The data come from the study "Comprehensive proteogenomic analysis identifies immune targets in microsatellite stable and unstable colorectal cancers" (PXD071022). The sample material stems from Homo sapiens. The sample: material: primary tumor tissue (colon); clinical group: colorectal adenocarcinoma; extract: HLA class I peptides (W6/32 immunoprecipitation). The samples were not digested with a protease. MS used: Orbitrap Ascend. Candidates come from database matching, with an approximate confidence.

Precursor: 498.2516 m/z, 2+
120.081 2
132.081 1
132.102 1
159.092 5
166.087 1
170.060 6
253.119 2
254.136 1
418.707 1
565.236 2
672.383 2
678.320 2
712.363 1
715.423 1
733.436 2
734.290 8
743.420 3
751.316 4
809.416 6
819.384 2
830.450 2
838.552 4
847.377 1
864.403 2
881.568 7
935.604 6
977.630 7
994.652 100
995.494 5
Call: WPTGHGDII
Assignment confidence: very likely, 90%
Other contenders: none
Modifications: none
Molecular formula: C46H66N12O13
Intensity explained: 13%
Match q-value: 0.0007
Protein: Protein NKG7 (NKG7, Q16617)
Location: 43-51
Species: Homo sapiens
Observed mass: 994.489 Da
Fragment annotation:
132.102: y(1)+ +I
712.363: y(7)+
809.416: y(8)+ +P
751.316: b(7)+
864.403: b(8)+ +I
995.494: precursor+
159.092: imm(W)